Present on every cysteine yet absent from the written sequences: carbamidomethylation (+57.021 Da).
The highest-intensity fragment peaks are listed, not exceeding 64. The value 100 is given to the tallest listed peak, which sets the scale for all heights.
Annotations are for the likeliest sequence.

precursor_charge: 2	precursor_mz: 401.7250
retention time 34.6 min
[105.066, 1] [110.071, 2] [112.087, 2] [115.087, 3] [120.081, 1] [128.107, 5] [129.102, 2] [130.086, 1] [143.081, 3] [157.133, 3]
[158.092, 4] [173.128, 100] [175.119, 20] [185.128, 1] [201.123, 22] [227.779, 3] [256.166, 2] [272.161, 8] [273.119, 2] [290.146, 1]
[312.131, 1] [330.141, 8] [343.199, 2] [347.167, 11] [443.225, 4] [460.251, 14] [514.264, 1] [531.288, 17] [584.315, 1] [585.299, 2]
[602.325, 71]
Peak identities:
175.119: y1
290.146: y2
347.167: y3
460.251: y4
531.288: y5
602.325: y6
201.123: b2
272.161: b3
343.199: b4
158.092: y1-NH3
273.119: y2-NH3
330.141: y3-NH3
443.225: y4-NH3
514.264: y5-NH3
584.315: y6-H2O
585.299: y6-NH3
173.128: a2
115.087: AA-CO internal
143.081: AA internal
157.133: IA-CO internal
185.128: IA internal
256.166: IAA internal
112.087: imm. R-NH3
Best hit: SIAAIGDR
Confidence: secure
Other contenders: nothing close
Modified residues: none
Chemical formula: C33H59N11O12
Share of listed intensity explained: 95%
Cleavages seen: 6 of 7
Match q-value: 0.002
Taxon: Mus musculus
Observed mass: 801.435 Da

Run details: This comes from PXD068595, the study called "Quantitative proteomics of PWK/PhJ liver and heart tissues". Derived from Mus musculus. Sample conditions: strain: PWK/PhJ; material: heart. The proteins underwent trypsin digestion. Run on Orbitrap Exploris 480, fragmented with HCD.